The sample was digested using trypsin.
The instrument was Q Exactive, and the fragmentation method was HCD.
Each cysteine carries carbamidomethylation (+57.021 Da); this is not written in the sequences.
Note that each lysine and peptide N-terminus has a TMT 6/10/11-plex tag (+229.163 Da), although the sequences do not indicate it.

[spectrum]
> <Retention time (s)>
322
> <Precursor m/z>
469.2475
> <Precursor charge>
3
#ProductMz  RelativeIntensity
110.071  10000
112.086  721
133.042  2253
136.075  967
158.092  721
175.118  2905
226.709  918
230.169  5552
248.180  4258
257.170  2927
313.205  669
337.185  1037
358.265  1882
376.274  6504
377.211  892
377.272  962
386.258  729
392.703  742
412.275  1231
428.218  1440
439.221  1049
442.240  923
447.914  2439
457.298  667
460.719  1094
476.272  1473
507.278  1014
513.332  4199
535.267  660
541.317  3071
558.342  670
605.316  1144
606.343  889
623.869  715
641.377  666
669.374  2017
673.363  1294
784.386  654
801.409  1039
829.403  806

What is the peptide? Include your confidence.
M[+15.9949]VEQCHK (confident, 99%)

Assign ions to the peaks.
110.071 Imm-H, 133.042 Imm-C(cam), 230.169 cleaved tag, 257.170 y2++, 337.185 y3++, 358.265 y1-H2O, 376.274 y1, 377.272 y1 M+1, 392.703 y4-NH3++, 412.275 b2-CH4SO, 447.914 p-CH4SO+++, 476.272 b2, 513.332 y2, 541.317 b3-CH4SO, 605.316 b3, 669.374 b4-CH4SO, 673.363 y3, 784.386 y4-NH3, 829.403 b5-CH4SO

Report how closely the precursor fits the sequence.
The theoretical value, m/z 469.2493, yields a relative error of -3.7 ppm.